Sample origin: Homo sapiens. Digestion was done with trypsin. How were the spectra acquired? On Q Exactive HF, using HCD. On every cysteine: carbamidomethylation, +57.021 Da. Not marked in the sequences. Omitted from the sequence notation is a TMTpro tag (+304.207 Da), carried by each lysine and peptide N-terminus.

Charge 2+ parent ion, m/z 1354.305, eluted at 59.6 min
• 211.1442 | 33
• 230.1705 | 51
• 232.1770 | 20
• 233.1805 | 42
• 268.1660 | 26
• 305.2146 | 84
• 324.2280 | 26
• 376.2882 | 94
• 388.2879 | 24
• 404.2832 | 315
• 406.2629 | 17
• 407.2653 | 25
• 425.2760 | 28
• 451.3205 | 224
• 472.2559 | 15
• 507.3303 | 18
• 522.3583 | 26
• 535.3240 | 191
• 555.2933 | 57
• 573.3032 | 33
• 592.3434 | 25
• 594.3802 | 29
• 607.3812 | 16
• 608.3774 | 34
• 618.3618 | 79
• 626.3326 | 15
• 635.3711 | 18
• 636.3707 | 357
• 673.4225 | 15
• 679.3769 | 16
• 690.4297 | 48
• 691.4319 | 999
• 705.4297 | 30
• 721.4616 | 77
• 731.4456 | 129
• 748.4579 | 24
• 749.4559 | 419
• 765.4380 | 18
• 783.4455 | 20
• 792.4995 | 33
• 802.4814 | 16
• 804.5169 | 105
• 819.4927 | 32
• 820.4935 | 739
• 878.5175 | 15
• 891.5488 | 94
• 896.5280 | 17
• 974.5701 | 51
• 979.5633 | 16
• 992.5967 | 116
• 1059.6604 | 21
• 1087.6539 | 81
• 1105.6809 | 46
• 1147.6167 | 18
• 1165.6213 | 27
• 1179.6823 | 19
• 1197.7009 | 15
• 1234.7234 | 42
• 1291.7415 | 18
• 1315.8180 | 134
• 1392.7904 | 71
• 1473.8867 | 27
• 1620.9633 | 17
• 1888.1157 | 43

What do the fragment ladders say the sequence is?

The 2+ precursor at m/z 1354.305 corresponds to a neutral mass of 2706.595 Da.

Reading the y ions from the C-terminus, with water plus a proton (19.018) as the start:
y1 451.3205: +432.3027 = K(+304.21)
y2 594.3802: +143.0597 = E(+14.02)
y3 691.4319: +97.0517 = P
y4 804.5169: +113.0850 = L/I
y5 891.5488: +87.0319 = S
y6 992.5967: +101.0479 = T
y7 1105.6809: +113.0842 = L/I
y9 1315.8180: +210.1371 = maybe L/I + P; order not shown
y11 1473.8867: +158.0687 = maybe A + S, or G + T; order not shown
y12 1620.9633: +147.0766 = F
y? 1888.1157: +267.1524 = an unassigned stretch
Interval from the last y ion to the full peptide (MH+): 819.49 = an unassigned stretch

Stepping through the b ions from the N-terminus, beginning from a proton (1.007):
b1 404.2832: +403.2759 = V with the terminal +304.21
b2 535.3240: +131.0408 = M
b3 636.3707: +101.0467 = T
b4 749.4559: +113.0852 = L/I
b5 820.4935: +71.0376 = A
b7 974.5701: +154.0766 = maybe G + P; order not shown
b8 1087.6539: +113.0838 = L/I
b9 1234.7234: +147.0695 = F
b10 1291.7415: +57.0181 = G
b11 1392.7904: +101.0489 = T

Combined: VMTLA[154.0766 Da]LFGT[210.1371 Da]LTSLPE[+14.0157]K. These steps give only the mass of each gap. L is written for L/I.

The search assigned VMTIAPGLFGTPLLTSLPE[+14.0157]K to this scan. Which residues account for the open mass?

- PG: calculated 154.074, observed 154.0766
- PL: calculated 210.137, observed 210.1371
Whole peptide: calculated 2706.589 Da, measured 2706.595.

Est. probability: 0.90
Peak identities:
* 691.43 = y3
* 820.49 = b5
* 749.46 = b4
* 636.37 = b3
* 404.28 = b1
* 451.32 = y1
* 535.32 = b2
* 1315.82 = y9
* 731.45 = b4-H2O
* 992.60 = y6
* 804.52 = y4
* 891.55 = y5
* 376.29 = a1
* 305.21 = whole tag
* 1087.65 = b8
* 618.36 = b3-H2O
* 721.46 = a4
* 1392.79 = b11
* 974.57 = b7
* 1105.68 = y7
* 1888.12 = y15
* 1234.72 = b9
* 608.38 = a3
* 211.14 = internal-PL
* 573.30 = internal-PGLFGT
* 792.50 = a5
* 594.38 = y2
* 425.28 = internal-TPLL
* 1473.89 = y11
* 324.23 = internal-PLL
* 268.17 = internal-PGL
* 1059.66 = a8
* 1291.74 = b10
* 507.33 = a2
* 1620.96 = y12
* 802.48 = b5-H2O
* 472.26 = internal-PGLFG
* 673.42 = y3-H2O